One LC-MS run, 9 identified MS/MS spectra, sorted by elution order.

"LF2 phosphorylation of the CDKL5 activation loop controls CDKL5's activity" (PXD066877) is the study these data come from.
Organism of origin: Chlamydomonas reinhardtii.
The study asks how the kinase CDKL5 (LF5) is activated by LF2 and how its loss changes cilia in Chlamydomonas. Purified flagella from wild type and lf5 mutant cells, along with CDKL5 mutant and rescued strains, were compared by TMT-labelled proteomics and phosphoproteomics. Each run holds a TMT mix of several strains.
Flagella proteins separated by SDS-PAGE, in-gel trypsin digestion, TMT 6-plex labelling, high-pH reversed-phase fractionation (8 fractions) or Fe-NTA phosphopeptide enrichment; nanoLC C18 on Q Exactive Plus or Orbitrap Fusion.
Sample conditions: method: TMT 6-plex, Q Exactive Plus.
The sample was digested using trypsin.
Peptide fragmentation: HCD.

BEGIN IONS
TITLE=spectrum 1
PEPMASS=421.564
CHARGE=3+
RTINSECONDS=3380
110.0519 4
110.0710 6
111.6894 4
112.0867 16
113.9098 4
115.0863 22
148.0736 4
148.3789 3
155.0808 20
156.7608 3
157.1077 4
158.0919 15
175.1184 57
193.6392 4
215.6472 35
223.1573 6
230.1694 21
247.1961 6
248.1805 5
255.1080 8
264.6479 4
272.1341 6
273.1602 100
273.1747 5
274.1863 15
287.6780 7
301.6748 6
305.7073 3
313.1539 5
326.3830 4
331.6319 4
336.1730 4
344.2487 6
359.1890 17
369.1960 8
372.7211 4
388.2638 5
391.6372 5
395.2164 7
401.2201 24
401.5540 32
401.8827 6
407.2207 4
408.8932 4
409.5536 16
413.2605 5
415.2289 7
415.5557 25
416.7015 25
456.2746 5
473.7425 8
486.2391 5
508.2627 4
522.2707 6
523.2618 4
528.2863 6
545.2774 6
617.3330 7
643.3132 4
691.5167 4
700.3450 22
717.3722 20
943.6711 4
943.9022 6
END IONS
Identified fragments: y(1) at 175.1184 | y(2) at 274.1863 | y(3)^2 at 215.6472 | y(4)^2 at 273.1602 | b(1)^2 at 193.6392 | b(3)^2 at 301.6748 | b(4) at 717.3722 | b(4)^2 at 359.1890 | b(5)^2 at 416.7015 | y(1)-H2O at 157.1077 | y(1)-NH3 at 158.0919 | y(3)-NH3 at 413.2605 | y(4)-NH3 at 528.2863 | y(4)-NH3^2 at 264.6479 | y(5)-NH3 at 643.3132 | b(2)-NH3 at 456.2746 | b(4)-NH3 at 700.3450 | b(6)-NH3^2 at 486.2391 | p-H2O^3 at 415.2289 | p-NH3^3 at 415.5557 | internal-DR at 272.1341 | imm(R-NH3) at 112.0867 | tag ion at 230.1694
Leading candidate: (tmt)-RSEDDRVR isolated at M+1 (prob. 90%)
Molecular formula: C47[13C]4H89N18[15N]O18

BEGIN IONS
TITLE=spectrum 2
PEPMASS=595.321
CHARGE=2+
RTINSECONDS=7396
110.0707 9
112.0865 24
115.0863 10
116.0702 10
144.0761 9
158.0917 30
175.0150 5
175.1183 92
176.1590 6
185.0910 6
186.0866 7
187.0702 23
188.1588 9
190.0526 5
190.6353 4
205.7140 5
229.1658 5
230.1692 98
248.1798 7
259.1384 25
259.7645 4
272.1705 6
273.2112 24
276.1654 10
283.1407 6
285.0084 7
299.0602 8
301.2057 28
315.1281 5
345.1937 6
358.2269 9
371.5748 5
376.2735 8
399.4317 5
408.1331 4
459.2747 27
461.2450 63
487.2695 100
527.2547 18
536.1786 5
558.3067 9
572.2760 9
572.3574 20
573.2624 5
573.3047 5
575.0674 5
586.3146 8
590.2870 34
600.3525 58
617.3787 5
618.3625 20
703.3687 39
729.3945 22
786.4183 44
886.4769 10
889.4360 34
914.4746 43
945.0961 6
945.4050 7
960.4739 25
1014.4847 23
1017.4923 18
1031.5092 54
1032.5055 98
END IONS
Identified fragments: y(1) at 175.1183 | y(2) at 276.1654 | y(4) at 461.2450 | y(5) at 590.2870 | y(6) at 703.3687 | y(8) at 889.4360 | b(1) at 301.2057 | b(2) at 358.2269 | b(3) at 487.2695 | b(4) at 600.3525 | b(5) at 729.3945 | b(6) at 786.4183 | b(7) at 914.4746 | y(1)-NH3 at 158.0917 | y(2)-NH3 at 259.1384 | y(5)-H2O at 572.2760 | y(5)-NH3 at 573.2624 | a(1) at 273.2112 | a(3) at 459.2747 | a(4) at 572.3574 | a(7) at 886.4769 | p-H2O^2 at 586.3146 | internal-GQ at 186.0866 | internal-GE at 187.0702 | internal-Q(deam)GQ at 315.1281 | imm(R-NH3) at 112.0865 | tag ion at 230.1692
Leading candidate: (tmt)-AGEIQ(deam)GQTR (prob. 99%)
Molecular formula: C46[13C]4H85N14[15N]O18

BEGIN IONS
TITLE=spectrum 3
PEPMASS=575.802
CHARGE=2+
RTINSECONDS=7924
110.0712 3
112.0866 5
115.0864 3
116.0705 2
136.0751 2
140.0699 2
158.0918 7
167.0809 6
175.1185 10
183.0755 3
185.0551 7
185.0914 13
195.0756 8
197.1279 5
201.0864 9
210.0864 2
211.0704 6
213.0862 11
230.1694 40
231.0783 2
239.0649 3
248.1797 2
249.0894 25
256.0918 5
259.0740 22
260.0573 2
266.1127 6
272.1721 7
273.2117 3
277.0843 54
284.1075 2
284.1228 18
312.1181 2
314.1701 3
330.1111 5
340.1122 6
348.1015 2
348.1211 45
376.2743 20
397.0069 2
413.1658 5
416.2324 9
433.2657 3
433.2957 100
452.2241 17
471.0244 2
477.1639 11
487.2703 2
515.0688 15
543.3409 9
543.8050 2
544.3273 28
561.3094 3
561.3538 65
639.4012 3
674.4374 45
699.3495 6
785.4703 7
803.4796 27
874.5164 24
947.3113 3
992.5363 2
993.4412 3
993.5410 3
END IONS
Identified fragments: y(1) at 376.2743 | y(2) at 433.2957 | y(3) at 561.3538 | y(4) at 674.4374 | y(5) at 803.4796 | y(6) at 874.5164 | b(2) at 277.0843 | b(3) at 348.1211 | b(4) at 477.1639 | y(3)-H2O at 543.3409 | y(3)-NH3 at 544.3273 | y(5)-H2O at 785.4703 | b(2)-CH4SO at 213.0862 | b(2)-H2O at 259.0740 | b(3)-CH4SO at 284.1228 | b(3)-H2O at 330.1111 | b(4)-CH4SO at 413.1658 | a(2) at 249.0894 | p-CH4SO^2 at 543.8050 | internal-EA-H2O at 183.0755 | internal-EA at 201.0864 | internal-AEL at 314.1701 | tag ion at 230.1694
Leading candidate: M(ox)EAELQGK(tmt) (prob. 99%)
Molecular formula: C45[13C]4H84N11[15N]O17S

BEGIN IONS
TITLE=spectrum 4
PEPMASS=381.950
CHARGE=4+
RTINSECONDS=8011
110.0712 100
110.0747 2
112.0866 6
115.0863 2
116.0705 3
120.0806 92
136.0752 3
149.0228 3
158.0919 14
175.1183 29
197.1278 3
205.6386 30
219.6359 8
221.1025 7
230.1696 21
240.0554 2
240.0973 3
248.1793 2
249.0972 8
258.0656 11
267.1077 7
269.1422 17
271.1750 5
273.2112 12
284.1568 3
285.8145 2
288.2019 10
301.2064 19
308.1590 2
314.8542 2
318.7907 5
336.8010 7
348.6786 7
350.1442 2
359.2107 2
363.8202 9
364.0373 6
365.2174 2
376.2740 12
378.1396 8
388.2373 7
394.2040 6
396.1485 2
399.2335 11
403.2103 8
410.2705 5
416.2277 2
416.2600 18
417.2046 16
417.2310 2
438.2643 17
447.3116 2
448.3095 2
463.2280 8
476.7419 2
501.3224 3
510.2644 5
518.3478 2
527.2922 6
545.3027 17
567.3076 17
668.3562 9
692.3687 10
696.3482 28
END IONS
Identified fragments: y(1) at 175.1183 | y(2) at 288.2019 | y(3) at 416.2600 | y(4) at 545.3027 | y(5) at 692.3687 | b(1) at 301.2064 | b(2) at 438.2643 | b(2)^2 at 219.6359 | b(3) at 567.3076 | b(3)^2 at 284.1568 | b(4) at 696.3482 | b(4)^2 at 348.6786 | b(5)^2 at 417.2046 | y(1)-NH3 at 158.0919 | y(2)-NH3 at 271.1750 | y(3)-NH3 at 399.2335 | y(4)-H2O at 527.2922 | a(1) at 273.2112 | a(2) at 410.2705 | a(4) at 668.3562 | internal-HQ(deam) at 267.1077 | internal-HQ(deam)E-H2O at 378.1396 | internal-HQ(deam)E at 396.1485 | imm(H) at 110.0712 | imm(R-NH3) at 112.0866 | imm(F) at 120.0806 | tag ion at 230.1696
Leading candidate: (tmt)-AHQ(deam)EHFEQIR (prob. 99%)
Molecular formula: C64[13C]4H102N19[15N]O20

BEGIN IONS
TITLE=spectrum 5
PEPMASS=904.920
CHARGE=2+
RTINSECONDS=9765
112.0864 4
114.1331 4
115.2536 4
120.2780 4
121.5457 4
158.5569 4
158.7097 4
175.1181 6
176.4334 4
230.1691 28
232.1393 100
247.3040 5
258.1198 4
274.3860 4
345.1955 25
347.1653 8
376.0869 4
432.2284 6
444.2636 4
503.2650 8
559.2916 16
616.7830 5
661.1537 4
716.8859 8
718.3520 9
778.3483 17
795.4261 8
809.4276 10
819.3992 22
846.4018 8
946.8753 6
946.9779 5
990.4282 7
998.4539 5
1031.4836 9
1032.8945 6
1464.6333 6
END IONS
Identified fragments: y(1) at 175.1181 | y(2) at 232.1393 | y(3) at 347.1653 | y(7) at 778.3483 | y(9) at 990.4282 | y(14) at 1464.6333 | b(1) at 345.1955 | b(2) at 432.2284 | b(3) at 503.2650 | b(5) at 718.3520 | b(6) at 819.3992 | b(8) at 1031.4836 | imm(R-NH3) at 112.0864 | tag ion at 230.1691
Leading candidate: (tmt)-DSATNTPDNSVMN(deam)GR (prob. 99%)
Molecular formula: C68[13C]4H118N21[15N]O30S

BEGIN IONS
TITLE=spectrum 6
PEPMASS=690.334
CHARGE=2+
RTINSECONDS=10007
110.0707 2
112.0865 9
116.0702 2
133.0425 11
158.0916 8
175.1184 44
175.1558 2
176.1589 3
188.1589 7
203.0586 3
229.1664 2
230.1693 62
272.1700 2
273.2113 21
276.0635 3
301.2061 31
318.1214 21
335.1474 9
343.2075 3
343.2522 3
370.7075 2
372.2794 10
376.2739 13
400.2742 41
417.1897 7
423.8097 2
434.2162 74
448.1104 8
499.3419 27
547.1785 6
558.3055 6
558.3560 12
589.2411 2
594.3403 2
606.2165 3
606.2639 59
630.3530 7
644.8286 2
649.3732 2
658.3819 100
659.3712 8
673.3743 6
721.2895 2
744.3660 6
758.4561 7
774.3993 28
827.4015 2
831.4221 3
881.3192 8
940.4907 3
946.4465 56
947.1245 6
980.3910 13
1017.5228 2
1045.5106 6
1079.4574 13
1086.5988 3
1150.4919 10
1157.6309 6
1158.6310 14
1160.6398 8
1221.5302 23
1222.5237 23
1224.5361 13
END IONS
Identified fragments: y(1) at 175.1184 | y(2) at 335.1474 | y(3) at 434.2162 | y(5) at 606.2639 | y(6) at 721.2895 | y(7) at 881.3192 | y(8) at 980.3910 | y(9) at 1079.4574 | b(1) at 301.2061 | b(2) at 400.2742 | b(3) at 499.3419 | b(4) at 659.3712 | b(5) at 774.3993 | b(6) at 831.4221 | b(7) at 946.4465 | b(8) at 1045.5106 | y(1)-NH3 at 158.0916 | y(2)-NH3 at 318.1214 | y(3)-NH3 at 417.1897 | y(5)-NH3 at 589.2411 | a(1) at 273.2113 | a(2) at 372.2794 | a(8) at 1017.5228 | internal-C(cam)D at 276.0635 | internal-C(cam)DGD at 448.1104 | imm(R-NH3) at 112.0865 | imm(C(cam)) at 133.0425 | tag ion at 230.1693
Leading candidate: (tmt)-AVVC(cam)DGDVC(cam)R (prob. 99%)
Molecular formula: C52[13C]4H95N16[15N]O19S2

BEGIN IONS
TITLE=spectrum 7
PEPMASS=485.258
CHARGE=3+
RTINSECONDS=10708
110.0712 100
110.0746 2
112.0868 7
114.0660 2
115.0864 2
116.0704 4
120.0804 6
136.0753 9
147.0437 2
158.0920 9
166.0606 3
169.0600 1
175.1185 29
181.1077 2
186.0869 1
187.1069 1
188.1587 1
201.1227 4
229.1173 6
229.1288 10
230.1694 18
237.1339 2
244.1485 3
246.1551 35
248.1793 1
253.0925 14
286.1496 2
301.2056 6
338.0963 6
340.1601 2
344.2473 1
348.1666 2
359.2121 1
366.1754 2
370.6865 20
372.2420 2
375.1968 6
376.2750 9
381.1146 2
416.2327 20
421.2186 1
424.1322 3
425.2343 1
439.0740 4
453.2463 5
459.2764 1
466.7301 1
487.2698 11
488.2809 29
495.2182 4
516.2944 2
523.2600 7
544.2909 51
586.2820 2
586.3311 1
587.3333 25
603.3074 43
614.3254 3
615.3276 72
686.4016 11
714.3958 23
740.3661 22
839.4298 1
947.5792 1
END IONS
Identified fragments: y(1) at 175.1185 | y(2) at 246.1551 | y(3) at 375.1968 | y(4) at 488.2809 | y(5) at 603.3074 | y(6) at 740.3661 | y(6)^2 at 370.6865 | y(7) at 839.4298 | b(1) at 301.2056 | b(2) at 416.2327 | b(3) at 487.2698 | b(4) at 544.2909 | b(5) at 615.3276 | b(6) at 714.3958 | y(1)-NH3 at 158.0920 | y(2)-NH3 at 229.1288 | y(5)-NH3 at 586.2820 | a(3) at 459.2764 | a(4) at 516.2944 | a(5) at 587.3333 | a(6) at 686.4016 | internal-DL-CO at 201.1227 | internal-DL at 229.1173 | internal-VH at 237.1339 | internal-HD at 253.0925 | internal-HDL at 366.1754 | internal-HDLQ(deam) at 495.2182 | imm(H) at 110.0712 | imm(R-NH3) at 112.0868 | tag ion at 230.1694
Leading candidate: (tmt)-ADAGAVHDLQ(deam)AR (prob. 99%)
Molecular formula: C58[13C]4H101N18[15N]O21

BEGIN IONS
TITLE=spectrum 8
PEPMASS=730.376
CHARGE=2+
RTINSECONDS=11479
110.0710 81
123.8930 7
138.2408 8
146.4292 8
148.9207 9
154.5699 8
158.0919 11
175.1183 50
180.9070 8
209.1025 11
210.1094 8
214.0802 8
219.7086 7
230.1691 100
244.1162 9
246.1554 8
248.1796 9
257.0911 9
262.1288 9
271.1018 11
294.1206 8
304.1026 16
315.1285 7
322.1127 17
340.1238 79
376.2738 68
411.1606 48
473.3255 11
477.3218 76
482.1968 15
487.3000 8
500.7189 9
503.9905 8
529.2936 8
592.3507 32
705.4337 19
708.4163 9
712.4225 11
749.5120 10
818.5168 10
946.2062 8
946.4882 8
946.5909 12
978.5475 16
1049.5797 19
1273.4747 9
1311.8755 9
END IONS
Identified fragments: y(1) at 376.2738 | y(2) at 477.3218 | y(3) at 592.3507 | y(4) at 705.4337 | y(5) at 818.5168 | y(6) at 978.5475 | y(7) at 1049.5797 | b(3) at 340.1238 | b(4) at 411.1606 | b(5) at 482.1968 | b(3)-H2O at 322.1127 | internal-HA at 209.1025 | imm(H) at 110.0710 | tag ion at 230.1691
Leading candidate: DSHAAC(cam)LLDTK(tmt) (prob. 99%)
Molecular formula: C58[13C]4H103N16[15N]O21S

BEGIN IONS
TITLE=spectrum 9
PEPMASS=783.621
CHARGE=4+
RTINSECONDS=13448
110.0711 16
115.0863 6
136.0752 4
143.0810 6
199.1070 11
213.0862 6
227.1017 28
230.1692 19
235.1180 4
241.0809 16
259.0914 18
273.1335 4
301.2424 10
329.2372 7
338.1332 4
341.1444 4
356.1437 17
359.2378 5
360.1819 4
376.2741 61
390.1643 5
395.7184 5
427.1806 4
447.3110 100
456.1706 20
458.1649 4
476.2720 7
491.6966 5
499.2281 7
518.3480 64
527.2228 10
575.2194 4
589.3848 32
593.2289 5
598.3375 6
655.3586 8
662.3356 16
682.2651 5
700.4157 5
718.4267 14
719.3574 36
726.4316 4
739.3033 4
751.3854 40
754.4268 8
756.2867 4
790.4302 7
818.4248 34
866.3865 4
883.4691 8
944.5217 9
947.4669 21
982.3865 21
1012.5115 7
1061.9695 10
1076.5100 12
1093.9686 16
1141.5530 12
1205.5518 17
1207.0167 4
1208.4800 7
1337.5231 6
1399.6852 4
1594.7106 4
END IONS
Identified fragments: y(1) at 376.2741 | y(2) at 447.3110 | y(3) at 518.3480 | y(4) at 589.3848 | y(5) at 718.4267 | y(7) at 944.5217 | y(11) at 1399.6852 | b(1) at 329.2372 | b(2) at 476.2720 | b(4) at 662.3356 | b(5) at 719.3574 | b(6) at 818.4248 | b(7) at 947.4669 | b(8) at 1076.5100 | b(9) at 1205.5518 | b(12) at 1594.7106 | b(13)^2 at 866.3865 | b(17)^2 at 1093.9686 | b(19)^2 at 1207.0167 | y(5)-H2O at 700.4157 | b(4)-CH4SO at 598.3375 | b(5)-CH4SO at 655.3586 | b(6)-CH4SO at 754.4268 | b(7)-CH4SO at 883.4691 | b(8)-CH4SO at 1012.5115 | b(9)-CH4SO at 1141.5530 | a(1) at 301.2424 | a(6) at 790.4302 | internal-AA-CO at 115.0863 | internal-AA at 143.0810 | internal-EP-CO at 199.1070 | internal-PD at 213.0862 | internal-EP at 227.1017 | internal-HP at 235.1180 | internal-EE-H2O at 241.0809 | internal-EE at 259.0914 | internal-EEP-H2O at 338.1332 | internal-PDQ at 341.1444 | internal-EEP at 356.1437 | internal-PEY at 390.1643 | internal-PEEA at 427.1806 | internal-PDQD at 456.1706 | internal-PEYH at 527.2228 | internal-PDQDPE at 682.2651 | internal-PEYHPD at 739.3033 | imm(H) at 110.0711 | imm(Y) at 136.0752 | tag ion at 230.1692
Leading candidate: (tmt)-VM(ox)GEGVEEEPEYHPDQDPEEAAAK(tmt) isolated at M+1 (prob. 99%)
Molecular formula: C128[13C]8H206N30[15N]2O50S